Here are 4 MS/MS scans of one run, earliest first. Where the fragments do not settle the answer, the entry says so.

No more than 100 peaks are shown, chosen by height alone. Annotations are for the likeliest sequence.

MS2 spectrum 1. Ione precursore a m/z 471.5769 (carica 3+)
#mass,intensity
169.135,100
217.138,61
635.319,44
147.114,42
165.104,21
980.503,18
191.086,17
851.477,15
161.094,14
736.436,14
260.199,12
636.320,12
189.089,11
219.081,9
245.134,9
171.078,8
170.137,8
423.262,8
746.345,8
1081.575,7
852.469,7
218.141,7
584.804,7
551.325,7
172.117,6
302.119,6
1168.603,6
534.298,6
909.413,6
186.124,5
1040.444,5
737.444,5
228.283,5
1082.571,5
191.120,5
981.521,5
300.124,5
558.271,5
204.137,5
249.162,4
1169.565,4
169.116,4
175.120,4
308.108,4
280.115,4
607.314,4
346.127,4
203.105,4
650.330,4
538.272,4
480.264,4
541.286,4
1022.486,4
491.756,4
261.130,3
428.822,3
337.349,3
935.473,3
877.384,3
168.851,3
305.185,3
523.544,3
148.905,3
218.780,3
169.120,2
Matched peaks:
147.114 → y1
260.199 → y2
423.262 → y3
551.325 → y4
736.436 → y5
851.477 → y6
980.503 → y7
1081.575 → y8
541.286 → y8++
1168.603 → y9
584.804 → y9++
650.330 → y10++
245.134 → b2
534.298 → y4-NH3
217.138 → a2
346.127 → internal TED
218.141 → a2 13C
737.444 → y5 13C
1082.571 → y8 13C
Likeliest peptide: IMSTEDK[Carbamidomethyl]QYLK 75%

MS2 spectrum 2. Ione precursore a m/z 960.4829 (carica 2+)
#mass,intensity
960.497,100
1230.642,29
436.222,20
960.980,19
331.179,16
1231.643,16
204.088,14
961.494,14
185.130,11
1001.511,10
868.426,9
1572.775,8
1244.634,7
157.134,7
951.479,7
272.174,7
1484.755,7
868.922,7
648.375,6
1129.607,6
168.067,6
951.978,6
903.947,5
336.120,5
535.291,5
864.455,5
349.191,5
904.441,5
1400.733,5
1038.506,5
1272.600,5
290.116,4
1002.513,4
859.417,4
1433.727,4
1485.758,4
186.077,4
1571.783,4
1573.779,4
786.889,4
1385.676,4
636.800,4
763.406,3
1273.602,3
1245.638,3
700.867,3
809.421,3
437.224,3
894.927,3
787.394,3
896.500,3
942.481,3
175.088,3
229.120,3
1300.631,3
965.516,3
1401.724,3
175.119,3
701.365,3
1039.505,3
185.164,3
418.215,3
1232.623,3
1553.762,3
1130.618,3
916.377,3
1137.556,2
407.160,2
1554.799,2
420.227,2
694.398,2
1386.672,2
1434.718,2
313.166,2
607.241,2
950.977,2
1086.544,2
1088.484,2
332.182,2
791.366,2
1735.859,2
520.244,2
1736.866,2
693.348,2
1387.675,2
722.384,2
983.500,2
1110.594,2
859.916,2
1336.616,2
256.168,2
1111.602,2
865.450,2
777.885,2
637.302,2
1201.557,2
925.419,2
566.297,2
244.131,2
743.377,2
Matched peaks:
349.191 → y2
436.222 → y3
535.291 → y4
648.375 → y5
763.406 → y6
864.455 → y7
1001.511 → y8
1129.607 → y9
1244.634 → y10
1400.733 → y12
700.867 → y12++
1572.775 → y14
786.889 → y14++
1735.859 → y15
868.426 → y15++
903.947 → y16++
185.130 → b2
520.244 → b5
791.366 → b8
1272.600 → b12
636.800 → b12++
1385.676 → b13
693.348 → b13++
1484.755 → b14
1571.783 → b15
331.179 → y2-H2O
418.215 → y3-H2O
983.500 → y8-H2O
859.417 → y15-H2O++
894.927 → y16-H2O++
1038.506 → b10-H2O
1553.762 → b15-H2O
777.885 → b15-NH3++
157.134 → a2
951.479 → p-H2O++
229.120 → internal DL
244.131 → internal DK
290.116 → internal SW[Oxidation]
336.120 → internal YGD
407.160 → internal AYGD
332.182 → y2-H2O 13C
437.224 → y3 13C
637.302 → b12++ 13C
701.365 → y12++ 13C
787.394 → y14++ 13C
859.916 → y15-H2O++ 13C
868.922 → y15++ 13C
904.441 → y16++ 13C
951.978 → p-H2O++ 13C
1002.513 → y8 13C
1039.505 → b10-H2O 13C
1130.618 → y9 13C
1245.638 → y10 13C
1273.602 → b12 13C
1386.672 → b13 13C
1387.675 → b13 13C2
1401.724 → y12 13C
1485.758 → b14 13C
1573.779 → y14 13C
1736.866 → y15 13C
Likeliest peptide: IAYGDGVDKHTDLVSW[Oxidation]K 90%
Theoretical neutral mass: 1918.9425 Da | Precursor mass error: +4.6 ppm | Intensity explained: 50%

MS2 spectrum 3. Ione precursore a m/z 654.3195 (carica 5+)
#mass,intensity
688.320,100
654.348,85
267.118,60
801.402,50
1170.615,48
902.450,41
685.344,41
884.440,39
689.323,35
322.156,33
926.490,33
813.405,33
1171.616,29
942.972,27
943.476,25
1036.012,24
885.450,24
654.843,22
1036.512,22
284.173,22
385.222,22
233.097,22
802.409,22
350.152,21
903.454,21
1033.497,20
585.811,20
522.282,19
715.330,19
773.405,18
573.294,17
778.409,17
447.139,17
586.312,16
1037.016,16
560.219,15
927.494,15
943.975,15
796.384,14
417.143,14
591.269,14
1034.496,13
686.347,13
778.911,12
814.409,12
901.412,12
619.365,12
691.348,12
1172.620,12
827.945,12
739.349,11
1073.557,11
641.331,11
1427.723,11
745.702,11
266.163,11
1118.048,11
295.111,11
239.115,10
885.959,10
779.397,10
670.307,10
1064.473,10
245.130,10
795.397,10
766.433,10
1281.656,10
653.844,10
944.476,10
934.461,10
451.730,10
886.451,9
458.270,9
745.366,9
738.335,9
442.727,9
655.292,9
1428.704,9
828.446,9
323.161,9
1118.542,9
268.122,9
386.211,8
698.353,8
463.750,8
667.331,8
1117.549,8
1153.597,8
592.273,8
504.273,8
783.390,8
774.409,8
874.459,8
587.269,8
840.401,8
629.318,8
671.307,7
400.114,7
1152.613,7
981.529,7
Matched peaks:
284.173 → y2
385.222 → y3
522.282 → y4
685.344 → y5
813.405 → y6
926.490 → y7
463.750 → y7++
1073.557 → y8
1170.615 → y9
585.811 → y9++
1427.723 → y11
778.409 → y12++
827.945 → y13++
942.972 → y15++
1036.012 → y16++
1117.549 → y17++
745.366 → y17+++
573.294 → b5
688.320 → b6
801.402 → b7
902.450 → b8
451.730 → b8++
1033.497 → b9
266.163 → y2-H2O
504.273 → y4-H2O
667.331 → y5-H2O
795.397 → y6-H2O
796.384 → y6-NH3
1152.613 → y9-H2O
1153.597 → y9-NH3
1281.656 → y10-NH3
641.331 → y10-NH3++
934.461 → y15-NH3++
670.307 → b6-H2O
783.390 → b7-H2O
884.440 → b8-H2O
442.727 → b8-H2O++
773.405 → a7
874.459 → a8
233.097 → internal TM
239.115 → internal HT
245.130 → internal PF
267.118 → internal MY-CO
295.111 → internal MY
322.156 → internal YW-CO
350.152 → internal YW
417.143 → internal WDD
447.139 → internal TDDD
268.122 → internal MY-CO 13C
323.161 → internal YW-CO 13C
586.312 → y9++ 13C
671.307 → b6-H2O 13C
686.347 → y5 13C
689.323 → b6 13C
745.702 → y17+++ 13C
774.409 → a7 13C
778.911 → y12++ 13C
802.409 → b7 13C
814.409 → y6 13C
828.446 → y13++ 13C
885.450 → b8-H2O 13C
886.451 → b8-H2O 13C2
903.454 → b8 13C
927.494 → y7 13C
943.476 → y15++ 13C
943.975 → y15++ 13C2
944.476 → y15++ 13C3
1034.496 → b9 13C
1036.512 → y16++ 13C
1037.016 → y16++ 13C2
1118.048 → y17++ 13C
1118.542 → y17++ 13C2
1171.616 → y9 13C
1172.620 → y9 13C2
Likeliest peptide: KITDDDLTMYWDDVKEQPFLQYHTHK via the M+1 peak 99%
Theoretical neutral mass: 3265.5390 Da | Intensity explained: 80%

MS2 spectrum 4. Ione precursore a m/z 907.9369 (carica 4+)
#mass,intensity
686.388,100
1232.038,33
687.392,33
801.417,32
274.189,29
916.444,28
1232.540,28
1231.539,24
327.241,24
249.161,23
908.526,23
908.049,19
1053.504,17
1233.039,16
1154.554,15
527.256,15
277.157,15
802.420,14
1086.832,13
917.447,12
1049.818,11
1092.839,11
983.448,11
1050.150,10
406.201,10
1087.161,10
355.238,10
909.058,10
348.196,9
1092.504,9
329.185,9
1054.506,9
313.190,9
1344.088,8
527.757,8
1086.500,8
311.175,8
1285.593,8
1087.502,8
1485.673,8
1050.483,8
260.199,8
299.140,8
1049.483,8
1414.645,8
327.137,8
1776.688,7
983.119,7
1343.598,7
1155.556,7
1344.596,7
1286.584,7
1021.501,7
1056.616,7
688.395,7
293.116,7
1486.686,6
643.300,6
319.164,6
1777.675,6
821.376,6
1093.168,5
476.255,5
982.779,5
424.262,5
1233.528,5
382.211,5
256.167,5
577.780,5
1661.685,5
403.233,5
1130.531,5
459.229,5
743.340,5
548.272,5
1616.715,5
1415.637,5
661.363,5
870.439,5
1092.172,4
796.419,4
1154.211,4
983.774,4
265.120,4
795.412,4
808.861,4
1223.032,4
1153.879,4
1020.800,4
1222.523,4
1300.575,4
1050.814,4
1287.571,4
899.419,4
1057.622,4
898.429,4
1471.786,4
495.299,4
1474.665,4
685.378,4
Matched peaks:
274.189 → y2
403.233 → y3
686.388 → y6
801.417 → y7
916.444 → y8
1053.504 → y9
527.256 → y9++
1154.554 → y10
577.780 → y10++
1285.593 → y11
643.300 → y11++
1414.645 → y12
1485.673 → y13
743.340 → y13++
1616.715 → y14
808.861 → y14++
1231.539 → y22++
982.779 → y26+++
1049.483 → y28+++
1092.172 → y29+++
355.238 → b4
898.429 → y8-H2O
899.419 → y8-NH3
1222.523 → y22-H2O++
327.241 → a4
256.167 → internal AAI
311.175 → internal IQS-H2O
313.190 → internal AIQ
329.185 → internal IQS
348.196 → internal SIF
476.255 → internal QSIF
527.757 → y9++ 13C
687.392 → y6 13C
688.395 → y6 13C2
802.420 → y7 13C
917.447 → y8 13C
983.119 → y26+++ 13C
983.448 → y26+++ 13C2
983.774 → y26+++ 13C3
1049.818 → y28+++ 13C
1050.150 → y28+++ 13C2
1050.483 → y28+++ 13C3
1054.506 → y9 13C
1092.504 → y29+++ 13C
1092.839 → y29+++ 13C2
1093.168 → y29+++ 13C3
1155.556 → y10 13C
1223.032 → y22-H2O++ 13C
1232.038 → y22++ 13C
1232.540 → y22++ 13C2
1233.039 → y22++ 13C3
1415.637 → y12 13C
1486.686 → y13 13C
Likeliest peptide: VAAIQSIFISHPTGEMMQAMAEMTHN[Deamidated]DPSVEVR 99%
Theoretical neutral mass: 3627.6830 Da | Precursor mass error: +9.8 ppm | Intensity explained: 67%

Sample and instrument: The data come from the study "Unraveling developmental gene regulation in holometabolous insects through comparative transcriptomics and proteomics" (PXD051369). Material from Bombyx mori was analysed. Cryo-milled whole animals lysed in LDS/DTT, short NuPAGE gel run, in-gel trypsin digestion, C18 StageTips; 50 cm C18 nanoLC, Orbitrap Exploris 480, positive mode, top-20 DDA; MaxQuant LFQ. Conditions of this sample: material: whole animal; time: egg, freshly laid (white); stage: egg. The protease used was trypsin. Tandem mass spectra were obtained on Orbitrap Exploris 480 by means of HCD fragmentation.